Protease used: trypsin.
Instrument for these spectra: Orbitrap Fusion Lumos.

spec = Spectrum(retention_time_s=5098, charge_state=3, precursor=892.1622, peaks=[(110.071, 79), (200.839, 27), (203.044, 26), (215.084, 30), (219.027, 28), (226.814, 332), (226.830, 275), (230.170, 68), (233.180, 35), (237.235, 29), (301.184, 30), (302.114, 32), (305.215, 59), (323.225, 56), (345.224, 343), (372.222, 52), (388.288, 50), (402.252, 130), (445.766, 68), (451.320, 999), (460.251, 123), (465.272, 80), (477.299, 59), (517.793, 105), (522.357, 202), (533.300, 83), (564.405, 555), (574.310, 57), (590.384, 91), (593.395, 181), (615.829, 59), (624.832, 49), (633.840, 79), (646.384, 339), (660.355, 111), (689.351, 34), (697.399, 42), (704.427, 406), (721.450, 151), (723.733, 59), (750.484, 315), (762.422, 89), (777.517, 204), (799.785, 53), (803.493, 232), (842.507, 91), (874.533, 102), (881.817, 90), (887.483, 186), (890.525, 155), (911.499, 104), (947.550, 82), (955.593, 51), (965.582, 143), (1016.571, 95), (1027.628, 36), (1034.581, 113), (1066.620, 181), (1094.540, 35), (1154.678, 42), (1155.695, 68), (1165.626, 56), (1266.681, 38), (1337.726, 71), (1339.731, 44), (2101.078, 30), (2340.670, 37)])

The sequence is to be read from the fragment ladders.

Precursor (3+) at m/z 892.1622: neutral mass 2673.465 Da.

y ladder as read from the C-terminus, with water plus a proton (19.018) as the base:
y1 451.320: +432.302 = K(+304.21)
y2 564.405: +113.085 = L/I
y3 750.484: +186.079 = W
y5 965.582: +215.098 = a gap that could be N + T, or Q + S
y6 1066.620: +101.038 = T
MH+ minus the last y ion: 1607.85 = residues left unassigned

b series, read from the N-terminus, starting from a proton (1.007):
b2 477.299: +476.292 = a gap that could be A + T, after taking off the terminal +304.21
b3 590.384: +113.085 = L/I
b4 704.427: +114.043 = N
b5 803.493: +99.066 = V
b6 890.525: +87.032 = S
b7 947.550: +57.025 = G
b8 1034.581: +87.031 = S
b9 1165.626: +131.045 = M
b10 1266.681: +101.055 = T

Across the two ladders, b 1266.681 to the complement of y 1066.620: 342.18 = a gap that could be R + W

That gives (476.292 Da)LNVSGSMT(342.18 Da)T(215.098 Da)WLK(tmtpro); these steps do not settle the rest. L stands for leucine or isoleucine, which have the same mass.

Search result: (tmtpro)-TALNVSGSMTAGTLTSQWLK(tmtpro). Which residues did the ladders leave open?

476.292: (tmtpro)-TA, 476.292 by calculation
342.18: AGTL, 342.190 by calculation
215.098: SQ, 215.091 by calculation
Whole peptide: calculated 2673.466 Da, measured 2673.465.

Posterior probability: 0.99
Peak annotations:
m/z 451.320: y1
m/z 564.405: y2
m/z 704.427: b4
m/z 750.484: y3
m/z 803.493: b5
m/z 1066.620: y6
m/z 890.525: b6
m/z 965.582: y5
m/z 1034.581: b8
m/z 1016.571: b8-H2O
m/z 590.384: b3
m/z 947.550: b7
m/z 477.299: b2
m/z 305.215: tag ion
m/z 1165.626: b9
m/z 1266.681: b10